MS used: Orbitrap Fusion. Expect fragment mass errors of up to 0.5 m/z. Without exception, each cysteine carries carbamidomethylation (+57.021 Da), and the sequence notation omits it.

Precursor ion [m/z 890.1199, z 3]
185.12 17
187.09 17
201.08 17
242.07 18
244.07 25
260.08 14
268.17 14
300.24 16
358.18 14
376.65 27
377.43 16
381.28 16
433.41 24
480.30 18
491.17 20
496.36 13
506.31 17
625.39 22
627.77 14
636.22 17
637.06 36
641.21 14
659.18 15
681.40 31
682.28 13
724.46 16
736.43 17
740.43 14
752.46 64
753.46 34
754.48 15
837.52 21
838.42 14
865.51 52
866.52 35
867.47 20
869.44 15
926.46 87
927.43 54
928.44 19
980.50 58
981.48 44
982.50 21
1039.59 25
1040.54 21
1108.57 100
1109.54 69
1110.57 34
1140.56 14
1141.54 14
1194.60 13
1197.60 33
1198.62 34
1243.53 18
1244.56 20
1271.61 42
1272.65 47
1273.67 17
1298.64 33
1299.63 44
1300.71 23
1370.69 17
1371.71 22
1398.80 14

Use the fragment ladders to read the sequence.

The precursor at m/z 890.1199 with charge 3+ has a neutral mass of 2667.338 Da.

Starting from water plus a proton (19.018), the y series reads from the C-terminus:
y ion 268.17: +249.15 = a gap of unknown composition
y ion 381.28: +113.11 = L/I
y ion 496.36: +115.08 = D
y ion 625.39: +129.03 = E
y ion 740.43: +115.04 = D
y ion 869.44: +129.01 = E
y ion 926.46: +57.02 = G
y ion 1039.59: +113.13 = L/I
y ion 1140.56: +100.97 = T
y ion 1197.60: +57.04 = G
y ion 1298.64: +101.04 = T
MH+ minus the last y ion: 1369.71 = a gap of unknown composition

The b series is read from the N-terminus and starts from a proton (1.007):
b ion 480.30: +479.29 = a gap of unknown composition
b ion 681.40: +201.10 = a gap that could be N + S
b ion 752.46: +71.06 = A
b ion 865.51: +113.05 = L/I
b ion 980.50: +114.99 = D
b ion 1108.57: +128.07 = K/Q
b ion 1271.61: +163.04 = Y
b ion 1370.69: +99.08 = V

Reading, N- to C-terminus: <479.29><201.10>ALD(K/Q)YVTGTLGEDEDL<249.15> (unresolved stretches are given as masses). Mass does not tell L from I, so L stands for either.

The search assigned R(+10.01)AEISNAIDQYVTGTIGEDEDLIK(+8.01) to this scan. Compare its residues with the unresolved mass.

The gap of 479.29 is R(+10.01)AEI, calculated 479.273.
The gap of 201.10 is SN, calculated 201.075.
The gap of 249.15 is IK(+8.01), calculated 249.193.
The whole peptide comes to 2667.336 Da, against 2667.338 measured.

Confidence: secure, 99%
Annotated peaks:
- b_10, 1108.57
- y_8, 926.46
- b_10 iso1, 1109.54
- b_7, 752.46
- b_9, 980.50
- y_8 iso1, 927.43
- b_8, 865.51
- b_9 iso1, 981.48
- b_11, 1271.61
- b_8 iso1, 866.52
- b_7 iso1, 753.46
- y_12, 1298.64
- y_11, 1197.60
- b_6, 681.40
- b_7^2, 376.65
- y_9, 1039.59
- b_8^2, 433.41
- y_5, 625.39
- a_8, 837.52
- b_4, 480.30
- b_12, 1370.69
- b_13^2, 736.43
- y_3, 381.28
- y_7, 869.44
- y_2, 268.17
- y_10, 1140.56
- y_6, 740.43
- b_6 iso1, 682.28
- y_4, 496.36